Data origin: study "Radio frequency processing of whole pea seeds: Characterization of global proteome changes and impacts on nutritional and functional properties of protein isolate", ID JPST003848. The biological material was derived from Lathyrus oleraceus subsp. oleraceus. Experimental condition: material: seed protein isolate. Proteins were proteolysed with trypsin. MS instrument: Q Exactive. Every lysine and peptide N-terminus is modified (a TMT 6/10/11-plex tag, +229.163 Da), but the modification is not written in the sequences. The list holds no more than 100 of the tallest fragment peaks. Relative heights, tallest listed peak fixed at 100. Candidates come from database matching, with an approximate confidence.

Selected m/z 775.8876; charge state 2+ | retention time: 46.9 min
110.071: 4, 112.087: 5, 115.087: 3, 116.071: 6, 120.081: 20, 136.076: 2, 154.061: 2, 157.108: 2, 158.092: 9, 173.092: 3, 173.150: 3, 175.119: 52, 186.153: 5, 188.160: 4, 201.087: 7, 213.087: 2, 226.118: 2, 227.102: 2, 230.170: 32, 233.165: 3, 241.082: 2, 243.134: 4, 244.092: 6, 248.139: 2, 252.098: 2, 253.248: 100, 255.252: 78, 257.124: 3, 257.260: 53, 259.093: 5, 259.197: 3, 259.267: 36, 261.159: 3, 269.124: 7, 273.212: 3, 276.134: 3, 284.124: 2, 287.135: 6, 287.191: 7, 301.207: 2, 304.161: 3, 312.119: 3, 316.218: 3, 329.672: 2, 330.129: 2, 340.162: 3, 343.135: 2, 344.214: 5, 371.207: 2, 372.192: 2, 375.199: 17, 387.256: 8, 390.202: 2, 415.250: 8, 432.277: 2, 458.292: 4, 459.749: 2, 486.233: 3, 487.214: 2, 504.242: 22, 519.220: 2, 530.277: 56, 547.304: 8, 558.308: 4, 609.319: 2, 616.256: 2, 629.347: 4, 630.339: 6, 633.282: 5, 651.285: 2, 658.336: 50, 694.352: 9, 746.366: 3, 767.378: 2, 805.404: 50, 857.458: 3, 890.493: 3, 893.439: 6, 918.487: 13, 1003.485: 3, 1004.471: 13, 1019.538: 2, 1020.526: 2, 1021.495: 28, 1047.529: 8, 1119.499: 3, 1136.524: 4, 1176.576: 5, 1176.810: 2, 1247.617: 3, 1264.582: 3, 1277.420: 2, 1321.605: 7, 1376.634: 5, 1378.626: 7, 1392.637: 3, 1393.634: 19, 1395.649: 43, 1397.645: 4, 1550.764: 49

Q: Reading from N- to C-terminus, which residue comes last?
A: R, arginine.

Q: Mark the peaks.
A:
| m/z | ion |
|---|---|
| 175.119 | y1 |
| 304.161 | y2 |
| 375.199 | y3 |
| 504.242 | y4 |
| 633.282 | y5 |
| 746.366 | y6 |
| 893.439 | y7 |
| 1021.495 | y8 |
| 1136.524 | y9 |
| 1264.582 | y11 |
| 287.191 | b1 |
| 344.214 | b2 |
| 415.250 | b3 |
| 530.277 | b4 |
| 658.336 | b5 |
| 805.404 | b6 |
| 918.487 | b7 |
| 1047.529 | b8 |
| 1176.576 | b9 |
| 1247.617 | b10 |
| 157.108 | y1-18 |
| 158.092 | y1-17 |
| 287.135 | y2-17 |
| 486.233 | y4-18 |
| 487.214 | y4-17 |
| 616.256 | y5-17 |
| 1003.485 | y8-18 |
| 1004.471 | y8-17 |
| 1119.499 | y9-17 |
| 259.197 | a1 |
| 316.218 | a2 |
| 387.256 | a3 |
| 630.339 | a5 |
| 890.493 | a7 |
| 1019.538 | a8 |
| 767.378 | precursor-17^2+ |
| 1550.764 | precursor |
| 173.092 | int(EA-28) |
| 201.087 | int(EA) |
| 233.165 | int(FI-28) |
| 241.082 | int(EE-18) |
| 243.134 | int(IE) |
| 244.092 | int(DQ) |
| 248.139 | int(QF-28) |
| 259.093 | int(EE) |
| 261.159 | int(FI) |
| 276.134 | int(QF) |
| 312.119 | int(EEA-18) |
| 330.129 | int(EEA) |
| 372.192 | int(FIE-18) |
| 390.202 | int(FIE) |
| 112.087 | immonium R-17 |
| 120.081 | immonium F |
| 230.170 | cleaved tag |

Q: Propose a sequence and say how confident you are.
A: GGADQFIEEAER (0.99)

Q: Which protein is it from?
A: T-complex protein 1 subunit eta (KIW84_020727, A0A9D4YAC2, Pisum sativum), residues 379 to 390.

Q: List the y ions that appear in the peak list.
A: y1, y2, y3, y4, y5, y6, y7, y8, y9 and y11.

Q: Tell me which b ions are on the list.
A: b1, b2, b3, b4, b5, b6, b7, b8, b9 and b10.

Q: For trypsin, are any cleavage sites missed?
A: No missed cleavages.